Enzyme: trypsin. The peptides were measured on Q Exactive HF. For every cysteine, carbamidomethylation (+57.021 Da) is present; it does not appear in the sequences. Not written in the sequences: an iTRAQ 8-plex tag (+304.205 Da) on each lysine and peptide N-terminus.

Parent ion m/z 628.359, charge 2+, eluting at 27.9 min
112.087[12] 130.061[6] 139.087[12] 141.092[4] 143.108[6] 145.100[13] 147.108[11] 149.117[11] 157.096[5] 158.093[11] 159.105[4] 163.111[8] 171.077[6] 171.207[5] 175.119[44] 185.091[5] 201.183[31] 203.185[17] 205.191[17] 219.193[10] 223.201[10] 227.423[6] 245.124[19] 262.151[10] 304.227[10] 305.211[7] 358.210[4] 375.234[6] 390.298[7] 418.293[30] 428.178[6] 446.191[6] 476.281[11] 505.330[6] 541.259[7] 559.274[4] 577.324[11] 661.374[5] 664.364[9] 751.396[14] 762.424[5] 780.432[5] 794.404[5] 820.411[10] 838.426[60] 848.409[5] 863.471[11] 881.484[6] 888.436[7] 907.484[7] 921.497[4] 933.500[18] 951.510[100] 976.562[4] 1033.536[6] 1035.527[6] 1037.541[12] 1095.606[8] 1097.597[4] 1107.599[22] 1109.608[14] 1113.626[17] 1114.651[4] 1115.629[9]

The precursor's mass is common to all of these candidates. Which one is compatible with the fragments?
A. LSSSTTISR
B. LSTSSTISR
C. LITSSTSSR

Answer: A, LSSSTTISR.

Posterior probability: 99%
Assigned peaks: 112.087 immonium R-NH3, 158.093 y1-NH3, 175.119 y1, 245.124 y2-NH3, 262.151 y2, 305.211 tag ion, 358.210 y3-NH3, 375.234 y3, 390.298 a1, 418.293 b1, 476.281 y4, 505.330 b2, 577.324 y5, 661.374 b4-H2O, 664.364 y6, 751.396 y7, 762.424 b5-H2O, 780.432 b5, 820.411 y8-H2O, 838.426 y8, 863.471 b6-H2O, 881.484 b6, 976.562 b7-H2O